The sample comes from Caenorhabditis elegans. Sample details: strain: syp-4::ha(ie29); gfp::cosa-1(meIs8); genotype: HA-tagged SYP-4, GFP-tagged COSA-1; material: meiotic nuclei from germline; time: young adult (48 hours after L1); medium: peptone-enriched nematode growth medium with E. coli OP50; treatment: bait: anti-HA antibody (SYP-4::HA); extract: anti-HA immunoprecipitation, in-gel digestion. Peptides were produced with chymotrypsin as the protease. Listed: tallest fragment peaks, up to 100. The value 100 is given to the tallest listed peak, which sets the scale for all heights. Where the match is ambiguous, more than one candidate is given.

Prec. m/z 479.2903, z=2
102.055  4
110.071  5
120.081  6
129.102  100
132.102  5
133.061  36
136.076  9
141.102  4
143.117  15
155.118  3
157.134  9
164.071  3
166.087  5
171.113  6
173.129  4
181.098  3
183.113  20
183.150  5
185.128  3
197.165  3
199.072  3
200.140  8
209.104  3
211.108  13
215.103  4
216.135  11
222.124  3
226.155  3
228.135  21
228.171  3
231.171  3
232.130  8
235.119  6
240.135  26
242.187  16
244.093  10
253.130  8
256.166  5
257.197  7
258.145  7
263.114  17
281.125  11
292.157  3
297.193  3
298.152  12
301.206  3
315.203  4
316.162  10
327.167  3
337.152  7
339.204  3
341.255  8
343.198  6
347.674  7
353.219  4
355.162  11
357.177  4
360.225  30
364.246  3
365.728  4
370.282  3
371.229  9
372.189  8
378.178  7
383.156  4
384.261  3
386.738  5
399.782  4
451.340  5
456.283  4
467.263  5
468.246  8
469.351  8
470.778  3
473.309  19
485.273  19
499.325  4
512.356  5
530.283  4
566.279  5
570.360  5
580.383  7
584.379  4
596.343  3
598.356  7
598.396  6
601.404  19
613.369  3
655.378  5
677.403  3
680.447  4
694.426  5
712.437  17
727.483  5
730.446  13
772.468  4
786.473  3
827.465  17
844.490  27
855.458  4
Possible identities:
- LNEKIKVN, 99%
Modifications: none | Monoisotopic mass: 956.5655 Da | Precursor error: +0.6 ppm | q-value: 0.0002 | Precursor neutral mass: 956.566 Da | Cleavage: one end was not made by the enzyme
Peak annotations:
E immonium 102.055
y1 133.061
a2 200.140
b2-NH3 211.108
y2-NH3 215.103
b2 228.135
y2 232.130
y5²⁺ 301.206
IKV internal 341.255
y3-NH3 343.198
EKI-H2O internal 353.219
b3 357.177
y3 360.225
y6²⁺ 365.728
KIK internal 370.282
EKI internal 371.229
NEK internal 372.189
y4-NH3 456.283
b4-H2O 467.263
b4-NH3 468.246
KIKV internal 469.351
parent-NH3²⁺ 470.778
y4 473.309
b4 485.273
EKIK internal 499.325
a5 570.360
y5-NH3 584.379
b5 598.356
y5 601.404
y6-H2O 712.437
y6 730.446
y7-NH3 827.465
y7 844.490